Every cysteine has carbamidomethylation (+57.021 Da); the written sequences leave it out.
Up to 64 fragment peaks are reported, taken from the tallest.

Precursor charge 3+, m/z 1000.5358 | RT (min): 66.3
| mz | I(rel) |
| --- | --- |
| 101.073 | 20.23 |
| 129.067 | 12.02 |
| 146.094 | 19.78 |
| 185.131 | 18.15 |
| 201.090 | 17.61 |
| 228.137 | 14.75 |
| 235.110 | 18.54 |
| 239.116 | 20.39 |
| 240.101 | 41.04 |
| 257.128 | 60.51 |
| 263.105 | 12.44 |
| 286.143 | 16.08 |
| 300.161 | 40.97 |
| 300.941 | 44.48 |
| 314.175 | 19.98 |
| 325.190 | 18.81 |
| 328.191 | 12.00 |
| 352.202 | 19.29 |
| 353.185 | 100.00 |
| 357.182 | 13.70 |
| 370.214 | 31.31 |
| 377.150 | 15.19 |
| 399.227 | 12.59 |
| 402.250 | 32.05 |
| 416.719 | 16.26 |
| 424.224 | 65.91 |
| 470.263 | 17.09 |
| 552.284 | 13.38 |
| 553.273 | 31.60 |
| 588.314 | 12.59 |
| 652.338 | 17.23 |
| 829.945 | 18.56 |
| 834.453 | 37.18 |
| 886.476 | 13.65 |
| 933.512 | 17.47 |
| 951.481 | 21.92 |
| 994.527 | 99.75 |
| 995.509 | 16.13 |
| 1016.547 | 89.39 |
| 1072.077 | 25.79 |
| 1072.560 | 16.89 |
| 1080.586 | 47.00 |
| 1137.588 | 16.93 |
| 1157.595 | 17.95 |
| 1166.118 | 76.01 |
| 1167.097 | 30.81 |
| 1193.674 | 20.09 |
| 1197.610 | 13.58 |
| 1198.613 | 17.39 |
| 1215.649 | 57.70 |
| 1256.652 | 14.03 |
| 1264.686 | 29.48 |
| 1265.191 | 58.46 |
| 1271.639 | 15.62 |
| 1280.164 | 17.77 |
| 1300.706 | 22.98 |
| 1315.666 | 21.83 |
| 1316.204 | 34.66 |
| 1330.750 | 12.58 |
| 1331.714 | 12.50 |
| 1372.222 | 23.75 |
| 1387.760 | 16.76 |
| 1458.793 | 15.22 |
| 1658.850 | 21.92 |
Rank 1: QQLAEVGNQPYIAEAGHLFVFVADLNR - very strong
Formula: C136H207N37O40; Calculated mass: 2998.5301 Da; Precursor error: +18.5 ppm; Share of listed intensity explained: 74%; Bond coverage: 18 of 26; Protein match: Oxygen-insensitive NADPH nitroreductase (nfsA, A0AAW9JWX4); Protein positions: 58-84; Measured neutral mass: 2998.586 Da
Labelled peaks: 101.073 [a1], 129.067 [internal AG], 185.131 [internal LA], 201.090 [internal AE], 228.137 [internal LN], 239.116 [b2-H2O], 240.101 [b2-NH3], 257.128 [b2], 286.143 [y5-NH3²⁺], 314.175 [internal LAE], 352.202 [b3-H2O], 353.185 [b3-NH3], 357.182 [internal AEVG], 370.214 [b3], 399.227 [internal VADL], 402.250 [y3], 424.224 [b4-NH3], 552.284 [b5-H2O], 553.273 [b5-NH3], 588.314 [y5], 652.338 [b6-NH3], 829.945 [y15²⁺], 834.453 [y7], 886.476 [y16²⁺], 933.512 [y8], 951.481 [b18-H2O²⁺], 994.527 [parent-H2O³⁺], 1016.547 [y18²⁺], 1072.077 [y19-NH3²⁺], 1080.586 [y9], 1137.588 [y20²⁺], 1157.595 [y21-NH3²⁺], 1166.118 [y21²⁺], 1193.674 [y10], 1197.610 [b22-H2O²⁺], 1215.649 [y22²⁺], 1271.639 [y23-NH3²⁺], 1280.164 [y23²⁺], 1315.666 [y24²⁺], 1330.750 [y11], 1372.222 [y25²⁺], 1387.760 [y12], 1458.793 [y13], 1658.850 [y15]

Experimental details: Sample conditions: material: bacterial cells; medium: meat simulation medium; time: exponential growth phase. For digestion, trypsin was used. The fragmentation method was HCD, and the measurements were made on Q Exactive HF-X.